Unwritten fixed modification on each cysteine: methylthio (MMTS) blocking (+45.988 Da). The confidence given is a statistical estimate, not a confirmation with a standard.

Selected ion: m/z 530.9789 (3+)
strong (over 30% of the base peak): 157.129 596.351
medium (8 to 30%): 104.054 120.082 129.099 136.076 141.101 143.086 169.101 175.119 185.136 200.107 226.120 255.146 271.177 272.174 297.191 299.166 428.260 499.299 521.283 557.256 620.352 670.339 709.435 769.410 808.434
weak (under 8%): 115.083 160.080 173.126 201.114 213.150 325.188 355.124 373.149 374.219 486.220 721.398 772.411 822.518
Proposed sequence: ALEGADIVIIPAGVPR (99%)
Chemical formula: C72H123N19O21 | Monoisotopic mass: 1589.9141 Da | Error: +0.5 ppm | Matched intensity: 43% | Measured neutral mass: 1589.915 Da | Stretches of unproven order: A1-D6, G13-V14
Peak annotations:
| m/z | ion |
|---|---|
| 175.119 | y_1 |
| 226.120 | internal PAG |
| 255.146 | y_2-NH3 |
| 272.174 | y_2 |
| 325.188 | internal PAGV |
| 428.260 | y_4 |
| 499.299 | y_5 |
| 557.256 | b_6 |
| 596.351 | y_6 |
| 670.339 | b_7 |
| 709.435 | y_7 |
| 769.410 | b_8 |
| 822.518 | y_8 |

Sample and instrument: The sample material stems from Solanum tuberosum. Conditions of this sample: material: tuber tissue. The digest was prepared with trypsin. Instrument for these spectra: Q Exactive.